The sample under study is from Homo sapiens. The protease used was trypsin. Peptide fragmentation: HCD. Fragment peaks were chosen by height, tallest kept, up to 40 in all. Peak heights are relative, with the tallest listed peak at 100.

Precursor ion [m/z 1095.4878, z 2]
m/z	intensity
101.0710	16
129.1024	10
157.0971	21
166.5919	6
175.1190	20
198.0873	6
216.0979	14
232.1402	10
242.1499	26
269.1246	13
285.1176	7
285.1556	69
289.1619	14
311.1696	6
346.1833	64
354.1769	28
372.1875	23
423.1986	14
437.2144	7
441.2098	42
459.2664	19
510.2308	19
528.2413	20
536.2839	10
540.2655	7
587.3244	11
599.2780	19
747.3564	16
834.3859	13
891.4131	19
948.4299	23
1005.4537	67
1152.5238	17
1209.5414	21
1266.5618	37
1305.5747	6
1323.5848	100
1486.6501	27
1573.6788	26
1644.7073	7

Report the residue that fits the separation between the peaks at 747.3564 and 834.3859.
With a residue mass of 87.0320, serine (S) matches the gap of 87.0295.

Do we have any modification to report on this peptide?
Yes, the peptide is modified: carbamylation on the N-terminus and carbamidomethylation on C17.

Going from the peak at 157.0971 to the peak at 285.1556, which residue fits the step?
The difference is 128.0585, which corresponds to glutamine (Q), residue mass 128.0586.

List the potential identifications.
#1 (carb)-LQSSSASYGGGFGGGSC(cam)QLGGGR | 0.99

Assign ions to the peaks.
| m/z | ion |
|---|---|
| 101.0710 | Q immonium |
| 129.1024 | a1 |
| 157.0971 | b1 |
| 175.1190 | y1 |
| 198.0873 | QS-H2O internal |
| 216.0979 | QS internal |
| 232.1402 | y2 |
| 242.1499 | QL internal |
| 285.1556 | b2 |
| 289.1619 | y3 |
| 346.1833 | y4 |
| 354.1769 | b3-H2O |
| 372.1875 | b3 |
| 441.2098 | b4-H2O |
| 459.2664 | y5 |
| 528.2413 | b5-H2O |
| 587.3244 | y6 |
| 599.2780 | b6-H2O |
| 747.3564 | y7 |
| 834.3859 | y8 |
| 891.4131 | y9 |
| 948.4299 | y10 |
| 1005.4537 | y11 |
| 1152.5238 | y12 |
| 1209.5414 | y13 |
| 1266.5618 | y14 |
| 1305.5747 | y15-H2O |
| 1323.5848 | y15 |
| 1486.6501 | y16 |
| 1573.6788 | y17 |
| 1644.7073 | y18 |